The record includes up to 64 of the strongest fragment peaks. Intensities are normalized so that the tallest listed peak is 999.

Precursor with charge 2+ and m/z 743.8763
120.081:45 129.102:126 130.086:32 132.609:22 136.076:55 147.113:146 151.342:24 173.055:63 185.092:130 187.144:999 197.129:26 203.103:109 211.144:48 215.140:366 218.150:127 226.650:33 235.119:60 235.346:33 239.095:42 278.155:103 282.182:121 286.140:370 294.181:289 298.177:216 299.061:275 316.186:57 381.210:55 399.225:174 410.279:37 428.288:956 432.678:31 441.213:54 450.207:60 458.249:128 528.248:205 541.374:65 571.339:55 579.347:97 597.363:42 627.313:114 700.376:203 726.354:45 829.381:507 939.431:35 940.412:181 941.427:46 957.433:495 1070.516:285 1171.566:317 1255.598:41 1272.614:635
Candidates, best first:
#1 TITTLQSDVSYMK (99%)
Mods: none
Formula: C64H107N15O23S
Monoisotopic mass: 1485.7385 Da
Mass error: -0.3 ppm
Bonds covered: 10 of 12
Peak assignments:
120.081 45 ?
129.102 126 y1-H2O
130.086 32 y1-NH3
132.609 22 ?
136.076 55 imm. Y
147.113 146 y1
151.342 24 ?
173.055 63 ?
185.092 130 int TT-H2O
187.144 999 a2
197.129 26 b2-H2O
203.103 109 int TT
211.144 48 ?
215.140 366 b2
218.150 127 ?
226.650 33 ?
235.119 60 ?
235.346 33 ?
239.095 42 ?
278.155 103 y2
282.182 121 ?
286.140 370 ?
294.181 289 ?
298.177 216 b3-H2O
299.061 275 ?
316.186 57 b3
381.210 55 ?
399.225 174 b4-H2O
410.279 37 ?
428.288 956 ?
432.678 31 ?
441.213 54 y3
450.207 60 ?
458.249 128 ?
528.248 205 y4
541.374 65 ?
571.339 55 ?
579.347 97 ?
597.363 42 ?
627.313 114 y5
700.376 203 ?
726.354 45 ?
829.381 507 y7
939.431 35 y8-H2O
940.412 181 y8-NH3
941.427 46 ?
957.433 495 y8
1070.516 285 y9
1171.566 317 y10
1255.598 41 y11-NH3
1272.614 635 y11

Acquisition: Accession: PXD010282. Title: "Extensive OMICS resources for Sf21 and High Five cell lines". Species listed for the study: Spodoptera frugiperda and Trichoplusia ni. The proteins had been digested by trypsin. The peak lists were processed by MaxQuant, which moves fragments of known charge to their 1+ m/z.